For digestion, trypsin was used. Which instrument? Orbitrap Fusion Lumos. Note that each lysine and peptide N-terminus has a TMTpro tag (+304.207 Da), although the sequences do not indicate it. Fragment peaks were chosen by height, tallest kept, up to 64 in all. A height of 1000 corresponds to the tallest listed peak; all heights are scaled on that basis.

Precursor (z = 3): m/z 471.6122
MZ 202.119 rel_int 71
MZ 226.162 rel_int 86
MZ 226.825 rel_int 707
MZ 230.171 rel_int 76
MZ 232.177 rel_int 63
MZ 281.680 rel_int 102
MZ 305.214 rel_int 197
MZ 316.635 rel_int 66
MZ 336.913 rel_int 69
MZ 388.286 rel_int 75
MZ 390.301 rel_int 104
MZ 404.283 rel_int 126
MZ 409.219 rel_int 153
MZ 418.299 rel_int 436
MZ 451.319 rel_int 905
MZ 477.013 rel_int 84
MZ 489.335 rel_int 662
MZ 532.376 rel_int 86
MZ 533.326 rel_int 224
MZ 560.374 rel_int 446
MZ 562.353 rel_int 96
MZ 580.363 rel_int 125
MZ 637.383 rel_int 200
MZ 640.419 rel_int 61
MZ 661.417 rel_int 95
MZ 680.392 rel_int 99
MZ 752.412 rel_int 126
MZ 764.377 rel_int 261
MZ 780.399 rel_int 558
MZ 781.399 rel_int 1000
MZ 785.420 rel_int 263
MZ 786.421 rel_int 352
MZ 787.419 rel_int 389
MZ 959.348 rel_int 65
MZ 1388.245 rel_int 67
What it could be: {"IAATDGEK": "99%"}
PTMs: only the fixed ones
Theoretical neutral mass: 1411.8168 Da
Precursor mass error: -1.4 ppm
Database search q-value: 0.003
Fragment matches:
- y1^2, 226.16
- y2-H2O^2, 281.68
- intact tag, 305.21
- a1, 390.30
- b1, 418.30
- y1, 451.32
- b2, 489.34
- a3, 532.38
- b3, 560.37
- y2-H2O, 562.35
- y2, 580.36
- y3, 637.38
- b4, 661.42
- y4, 752.41